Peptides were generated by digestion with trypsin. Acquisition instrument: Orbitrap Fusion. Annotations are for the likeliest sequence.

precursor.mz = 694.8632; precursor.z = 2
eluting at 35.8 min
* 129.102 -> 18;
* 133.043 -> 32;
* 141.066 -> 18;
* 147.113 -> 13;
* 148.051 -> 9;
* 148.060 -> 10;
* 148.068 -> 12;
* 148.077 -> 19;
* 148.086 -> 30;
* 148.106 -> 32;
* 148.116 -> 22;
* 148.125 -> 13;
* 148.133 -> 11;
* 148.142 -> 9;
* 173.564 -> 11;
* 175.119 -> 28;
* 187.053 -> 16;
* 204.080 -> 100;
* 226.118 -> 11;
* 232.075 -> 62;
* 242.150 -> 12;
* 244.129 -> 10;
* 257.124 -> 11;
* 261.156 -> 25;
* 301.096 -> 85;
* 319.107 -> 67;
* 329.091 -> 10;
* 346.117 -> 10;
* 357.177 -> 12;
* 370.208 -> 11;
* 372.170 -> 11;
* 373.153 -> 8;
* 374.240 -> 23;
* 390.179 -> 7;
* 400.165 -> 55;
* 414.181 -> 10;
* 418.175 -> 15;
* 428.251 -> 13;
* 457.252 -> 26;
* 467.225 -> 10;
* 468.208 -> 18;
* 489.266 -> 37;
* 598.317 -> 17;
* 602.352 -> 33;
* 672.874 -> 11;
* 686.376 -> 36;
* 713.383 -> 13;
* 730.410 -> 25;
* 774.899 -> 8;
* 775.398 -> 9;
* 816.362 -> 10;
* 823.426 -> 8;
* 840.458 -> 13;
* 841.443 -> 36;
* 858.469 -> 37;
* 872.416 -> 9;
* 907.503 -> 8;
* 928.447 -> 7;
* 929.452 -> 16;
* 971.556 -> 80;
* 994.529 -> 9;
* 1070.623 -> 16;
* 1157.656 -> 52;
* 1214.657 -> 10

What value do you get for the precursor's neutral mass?
Neutral mass = 2 × (m/z − 1.00728) = 1387.712 Da.

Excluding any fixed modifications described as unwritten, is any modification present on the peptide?
Yes: carbamidomethylation on C1.

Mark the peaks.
[(204.080, "a2"), (301.096, "b3-H2O"), (971.556, "y8"), (319.107, "b3"), (232.075, "b2"), (400.165, "b4-H2O"), (1157.656, "y10"), (858.469, "y7"), (489.266, "y4"), (841.443, "y7-NH3"), (602.352, "y5"), (133.043, "a1"), (730.410, "y6"), (261.156, "y2"), (374.240, "y3"), (129.102, "y1-H2O"), (1070.623, "y9"), (418.175, "b4"), (147.113, "y1"), (713.383, "y6-NH3"), (428.251, "int SVIQ"), (840.458, "y7-H2O"), (242.150, "int IQ"), (357.177, "int QLD"), (257.124, "int QQ"), (370.208, "int IQQ"), (244.129, "y2-NH3"), (390.179, "a4")]

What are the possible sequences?
C(+57.02)ASVIQQLDLNK
Confidence: near certain, 99%

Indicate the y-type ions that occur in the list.
y1, y2, y3, y4, y5, y6, y7, y8, y9 and y10.

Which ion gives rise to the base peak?
Identity of m/z 204.080: a2 - the first 2 residues (CA), charge 1+, minus CO.

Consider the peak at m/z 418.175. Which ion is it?
The signal at m/z 418.175 is annotated b4: the first 4 residues (CASV), charge 1+.